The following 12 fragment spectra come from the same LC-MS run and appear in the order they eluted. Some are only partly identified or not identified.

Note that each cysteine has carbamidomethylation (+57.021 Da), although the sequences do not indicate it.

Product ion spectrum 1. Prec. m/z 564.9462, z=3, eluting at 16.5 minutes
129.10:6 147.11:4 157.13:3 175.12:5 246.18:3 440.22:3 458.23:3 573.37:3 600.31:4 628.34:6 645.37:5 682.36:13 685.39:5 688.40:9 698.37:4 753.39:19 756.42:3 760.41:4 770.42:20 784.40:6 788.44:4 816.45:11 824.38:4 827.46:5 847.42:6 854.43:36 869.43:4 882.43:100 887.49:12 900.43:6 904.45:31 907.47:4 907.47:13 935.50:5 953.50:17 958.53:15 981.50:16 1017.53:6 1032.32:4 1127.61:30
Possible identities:
1. ALDSADAAAHGLAAPGER (high, 85%)
Formula: C70H113N23O26
Theoretical neutral mass: 1691.8227 Da
Species: Chlamydomonas reinhardtii
Ion assignments: 175.12 is y1, 458.23 is y4, 600.31 is y6, 770.42 is y8, 907.47 is y9, 440.22 is y4-H2O, 753.39 is y8-NH3, 157.13 is a2

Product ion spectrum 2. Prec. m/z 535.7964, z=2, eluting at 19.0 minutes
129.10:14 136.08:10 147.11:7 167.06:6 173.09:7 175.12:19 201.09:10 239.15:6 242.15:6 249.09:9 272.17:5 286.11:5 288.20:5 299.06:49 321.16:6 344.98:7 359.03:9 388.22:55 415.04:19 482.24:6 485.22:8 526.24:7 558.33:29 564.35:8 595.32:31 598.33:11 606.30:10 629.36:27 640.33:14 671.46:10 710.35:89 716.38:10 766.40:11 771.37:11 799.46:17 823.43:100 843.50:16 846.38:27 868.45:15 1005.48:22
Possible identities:
1. AEAGLAGLPGSK (high, 95%)
Formula: C46H79N13O16
Theoretical neutral mass: 1069.5768 Da
Species: Chlamydomonas reinhardtii
Ion assignments: 147.11 is y1, 388.22 is y4, 558.33 is y6, 629.36 is y7, 201.09 is b2, 129.10 is y1-H2O, 173.09 is a2, 242.15 is int. AGL

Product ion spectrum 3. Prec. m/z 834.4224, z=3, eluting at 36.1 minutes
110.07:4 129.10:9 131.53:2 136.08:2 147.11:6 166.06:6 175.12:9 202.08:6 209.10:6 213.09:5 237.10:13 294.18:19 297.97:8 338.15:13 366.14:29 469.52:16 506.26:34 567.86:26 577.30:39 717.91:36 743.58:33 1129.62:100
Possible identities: no peptide assigned

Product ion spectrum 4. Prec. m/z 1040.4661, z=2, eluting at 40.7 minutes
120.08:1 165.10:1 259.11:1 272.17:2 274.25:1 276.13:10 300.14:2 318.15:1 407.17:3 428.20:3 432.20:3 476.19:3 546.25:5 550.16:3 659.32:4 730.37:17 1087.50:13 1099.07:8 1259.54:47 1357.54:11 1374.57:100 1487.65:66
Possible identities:
1. FQMSVINGDQNDAINCPR isolated at M+1 (high, 90%)
Formula: C85H135N27O30S2
Theoretical neutral mass: 2077.9310 Da
Ion assignments: 272.17 is y2, 432.20 is y3, 546.25 is y4, 659.32 is y5, 730.37 is y6, 1087.50 is y9, 1259.54 is y11, 276.13 is b2, 407.17 is b3, 259.11 is b2-NH3, 476.19 is b4-H2O, 300.14 is int. MSV-H2O, 318.15 is int. MSV, 120.08 is immonium F

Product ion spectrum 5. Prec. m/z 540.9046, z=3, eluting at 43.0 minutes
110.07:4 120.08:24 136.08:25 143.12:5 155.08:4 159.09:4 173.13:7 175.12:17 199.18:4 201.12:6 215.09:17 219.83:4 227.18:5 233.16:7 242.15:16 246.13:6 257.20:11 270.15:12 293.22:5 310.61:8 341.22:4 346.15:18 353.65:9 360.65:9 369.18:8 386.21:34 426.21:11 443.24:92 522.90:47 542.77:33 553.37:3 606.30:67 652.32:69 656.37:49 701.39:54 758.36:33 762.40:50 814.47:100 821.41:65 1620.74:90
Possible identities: unidentified

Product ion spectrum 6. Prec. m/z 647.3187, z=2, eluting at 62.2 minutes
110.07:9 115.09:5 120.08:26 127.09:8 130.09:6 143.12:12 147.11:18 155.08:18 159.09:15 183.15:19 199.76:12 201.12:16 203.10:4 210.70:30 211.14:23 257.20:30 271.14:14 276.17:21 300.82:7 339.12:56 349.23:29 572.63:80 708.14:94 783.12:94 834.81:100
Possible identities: no reliable match

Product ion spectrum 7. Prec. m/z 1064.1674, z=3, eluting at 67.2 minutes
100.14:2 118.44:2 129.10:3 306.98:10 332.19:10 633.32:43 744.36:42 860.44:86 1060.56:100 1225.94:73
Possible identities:
1. DGLKQPEAGASSSDEELSEAETVVQSVDAGGK (low, 60%)
Ion assignments: 332.19 is y4, 633.32 is y7, 860.44 is y9, 1060.56 is y11, 129.10 is y1-H2O, 744.36 is y8-NH3

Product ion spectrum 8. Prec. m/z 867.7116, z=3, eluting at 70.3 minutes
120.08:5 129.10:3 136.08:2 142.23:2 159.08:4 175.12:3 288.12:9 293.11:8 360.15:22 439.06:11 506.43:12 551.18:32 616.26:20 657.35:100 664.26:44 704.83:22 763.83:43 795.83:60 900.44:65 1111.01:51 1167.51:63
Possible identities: no confident match

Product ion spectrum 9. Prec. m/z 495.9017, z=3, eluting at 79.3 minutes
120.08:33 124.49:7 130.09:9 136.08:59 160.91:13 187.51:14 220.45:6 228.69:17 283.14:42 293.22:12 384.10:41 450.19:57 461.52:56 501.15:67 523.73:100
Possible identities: no reliable match

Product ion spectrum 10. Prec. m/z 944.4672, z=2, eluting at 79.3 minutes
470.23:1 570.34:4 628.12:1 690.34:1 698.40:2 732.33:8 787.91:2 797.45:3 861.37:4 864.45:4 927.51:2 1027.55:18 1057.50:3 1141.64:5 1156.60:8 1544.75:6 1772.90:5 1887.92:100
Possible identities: no confident match

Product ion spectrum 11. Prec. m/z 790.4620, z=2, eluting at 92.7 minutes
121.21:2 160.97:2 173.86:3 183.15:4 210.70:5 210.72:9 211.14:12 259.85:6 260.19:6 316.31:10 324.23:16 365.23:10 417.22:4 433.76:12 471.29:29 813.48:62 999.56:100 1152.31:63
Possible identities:
1. GSIPLLWTQLPNIK (high, 85%)
Formula: C75H122N18O19
Theoretical neutral mass: 1578.9134 Da
Species: Chlamydomonas reinhardtii
Ion assignments: 260.19 is y2, 471.29 is y4, 813.48 is y7, 999.56 is y8, 183.15 is int. IP-CO, 211.14 is int. IP, 324.23 is int. IPL

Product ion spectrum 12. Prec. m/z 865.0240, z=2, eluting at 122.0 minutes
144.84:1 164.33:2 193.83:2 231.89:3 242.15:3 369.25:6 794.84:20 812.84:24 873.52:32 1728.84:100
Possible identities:
1. IQFAIGLLPAIIFGQK (low, 60%)
Ion assignments: 873.52 is y8, 242.15 is b2

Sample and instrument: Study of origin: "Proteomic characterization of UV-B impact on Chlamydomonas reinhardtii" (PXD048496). Origin (species): Chlamydomonas reinhardtii. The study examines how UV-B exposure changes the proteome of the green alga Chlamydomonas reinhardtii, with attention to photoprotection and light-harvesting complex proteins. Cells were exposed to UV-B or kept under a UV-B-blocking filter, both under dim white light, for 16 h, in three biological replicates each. The sample: material: cells, membrane-enriched pellet; treatment: UV-B; time: 16 h; medium: High Salt Medium. Enzymatic digestion was performed using trypsin. The spectra were recorded on Q Exactive HF.